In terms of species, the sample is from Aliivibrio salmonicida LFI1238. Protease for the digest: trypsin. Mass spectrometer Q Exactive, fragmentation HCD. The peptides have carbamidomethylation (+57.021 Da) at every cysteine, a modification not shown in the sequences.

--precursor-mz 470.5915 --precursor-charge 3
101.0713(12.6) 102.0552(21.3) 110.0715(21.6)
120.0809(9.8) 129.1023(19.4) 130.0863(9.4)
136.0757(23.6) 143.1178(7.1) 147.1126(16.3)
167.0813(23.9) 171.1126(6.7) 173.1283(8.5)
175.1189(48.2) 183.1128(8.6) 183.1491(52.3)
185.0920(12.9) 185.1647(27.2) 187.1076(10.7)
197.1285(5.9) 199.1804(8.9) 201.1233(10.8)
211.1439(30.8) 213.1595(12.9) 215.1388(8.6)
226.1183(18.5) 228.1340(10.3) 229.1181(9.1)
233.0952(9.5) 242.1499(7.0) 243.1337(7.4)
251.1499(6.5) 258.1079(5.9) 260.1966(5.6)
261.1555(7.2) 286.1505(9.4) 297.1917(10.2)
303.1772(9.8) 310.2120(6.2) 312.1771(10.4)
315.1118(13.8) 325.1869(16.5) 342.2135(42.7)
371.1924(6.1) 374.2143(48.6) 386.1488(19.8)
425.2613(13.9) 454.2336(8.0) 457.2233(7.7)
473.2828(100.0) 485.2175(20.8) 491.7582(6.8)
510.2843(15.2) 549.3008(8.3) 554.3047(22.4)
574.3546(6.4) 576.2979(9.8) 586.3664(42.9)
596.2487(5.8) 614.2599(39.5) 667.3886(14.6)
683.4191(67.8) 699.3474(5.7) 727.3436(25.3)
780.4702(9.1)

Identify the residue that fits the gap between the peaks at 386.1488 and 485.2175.
A gap of 99.0687 fits valine (V), residue mass 99.0684.

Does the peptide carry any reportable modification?
No reportable modification.

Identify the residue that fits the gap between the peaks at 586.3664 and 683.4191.
Subtraction gives 97.0527, which matches the residue mass of proline (P) (97.0528).

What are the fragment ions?
y1 = 175.1189, y2 = 303.1772, y3 = 374.2143, y4 = 473.2828, y5 = 586.3664, y6 = 683.4191, y6^2 = 342.2135, b3 = 315.1118, b4 = 386.1488, b5 = 485.2175, b6 = 614.2599, b7 = 727.3436, y2-17 = 286.1505, b6-18 = 596.2487, a5 = 457.2233, a7 = 699.3474, internal AV-28 = 143.1178, internal AV = 171.1126, internal LP-28 = 183.1491, internal LV-28 = 185.1647, internal VE-28 = 201.1233, internal LP = 211.1439, internal LV = 213.1595, internal EL-28 = 215.1388, internal PGA = 226.1183, internal GAV = 228.1340, internal VE = 229.1181, internal EL = 243.1337, internal PLV = 310.2120, internal PGAV = 325.1869, Q immonium = 101.0713, E immonium = 102.0552

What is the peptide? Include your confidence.
- CPGAVELPLVAQR, probability 99%